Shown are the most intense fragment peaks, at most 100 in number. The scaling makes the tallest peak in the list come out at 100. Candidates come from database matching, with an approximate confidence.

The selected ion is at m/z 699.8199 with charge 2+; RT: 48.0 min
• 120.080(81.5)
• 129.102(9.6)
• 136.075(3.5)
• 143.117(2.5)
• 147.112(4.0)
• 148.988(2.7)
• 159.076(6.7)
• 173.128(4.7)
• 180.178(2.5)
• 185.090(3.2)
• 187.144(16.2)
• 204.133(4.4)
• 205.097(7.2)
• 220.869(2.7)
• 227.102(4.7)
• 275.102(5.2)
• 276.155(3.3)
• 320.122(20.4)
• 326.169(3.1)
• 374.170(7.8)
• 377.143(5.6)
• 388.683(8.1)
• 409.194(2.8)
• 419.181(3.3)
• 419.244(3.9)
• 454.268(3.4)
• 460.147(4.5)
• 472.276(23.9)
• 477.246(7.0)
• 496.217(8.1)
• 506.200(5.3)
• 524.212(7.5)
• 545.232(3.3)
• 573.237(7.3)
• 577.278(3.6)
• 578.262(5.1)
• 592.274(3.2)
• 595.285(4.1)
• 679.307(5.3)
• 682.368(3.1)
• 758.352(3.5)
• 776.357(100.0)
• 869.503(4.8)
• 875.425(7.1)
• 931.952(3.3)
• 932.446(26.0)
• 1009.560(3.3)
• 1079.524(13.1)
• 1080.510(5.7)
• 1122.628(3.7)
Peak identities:
y1 +K	147.112
y4 +D[+57.0215]C[+57.0215]L	592.274
y5 +S	679.307
y6 +P	776.357
y6²⁺	388.683
y7 +V	875.425
y8 +G	932.446
y9 +F	1079.524
b3 +DGF	320.122
b5 +FG	524.212
y1-H2O	129.102
y6-H2O	758.352
b5-H2O	506.200
a5	496.217
int(PS)	185.090
int(GF)	205.097
imm. F	120.080
Peptide: DGFFGVPSD[+57.0215]C[+57.0215]LK
Assignment confidence: 0.40
Also possible: DGFFGVPSDC[+57.0215]LK[+57.0215] - 0.05; another sequence or form - 0.55
Observed mass: 1397.625 Da

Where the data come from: The sample material stems from Caenorhabditis elegans. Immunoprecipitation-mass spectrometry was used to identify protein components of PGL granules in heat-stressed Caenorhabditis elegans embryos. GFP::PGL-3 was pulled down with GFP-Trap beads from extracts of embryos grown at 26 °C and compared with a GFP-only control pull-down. Sample details: material: embryos; treatment: heat stress (26 °C); extract: GFP-Trap immunoprecipitation. The proteins underwent trypsin digestion. Instrument used: Orbitrap Exploris 480. Fragmentation used: HCD.